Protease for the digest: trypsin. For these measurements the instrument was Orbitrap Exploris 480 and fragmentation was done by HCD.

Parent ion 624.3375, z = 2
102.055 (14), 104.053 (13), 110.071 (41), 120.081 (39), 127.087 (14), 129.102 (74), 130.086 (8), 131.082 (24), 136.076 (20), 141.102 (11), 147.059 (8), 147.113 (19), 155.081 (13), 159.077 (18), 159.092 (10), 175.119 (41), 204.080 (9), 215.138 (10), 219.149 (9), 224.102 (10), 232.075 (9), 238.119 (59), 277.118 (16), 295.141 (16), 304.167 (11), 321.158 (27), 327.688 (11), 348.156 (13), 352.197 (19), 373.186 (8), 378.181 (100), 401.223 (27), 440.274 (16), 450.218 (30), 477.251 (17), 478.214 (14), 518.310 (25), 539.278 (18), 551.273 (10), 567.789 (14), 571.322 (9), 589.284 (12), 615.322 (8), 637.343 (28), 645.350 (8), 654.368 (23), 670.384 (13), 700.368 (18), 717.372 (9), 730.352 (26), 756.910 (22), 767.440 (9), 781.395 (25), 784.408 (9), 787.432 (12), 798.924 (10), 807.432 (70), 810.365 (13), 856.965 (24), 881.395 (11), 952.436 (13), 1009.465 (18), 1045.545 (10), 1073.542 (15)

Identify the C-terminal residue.
It is arginine (R).

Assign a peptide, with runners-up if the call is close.
IGFEFPPRER - good, 90%

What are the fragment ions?
mz,ion
175.119,y1
654.368,y5
327.688,y5++
401.223,y6++
539.278,y8++
567.789,y9++
1073.542,b9
637.343,y5-NH3
784.408,y6-NH3
1045.545,a9
615.322,prec-H2O++
102.055,E immonium
120.081,F immonium

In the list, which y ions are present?
y1, y5, y6, y8 and y9.

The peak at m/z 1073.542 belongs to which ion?
For m/z 1073.542, the assignment is b9: the first 9 residues (IGFEFPPRE), charge 1+.

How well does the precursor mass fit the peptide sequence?
The calculated m/z equals 624.3302; accordingly, the error equals +11.7 ppm.

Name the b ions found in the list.
b9.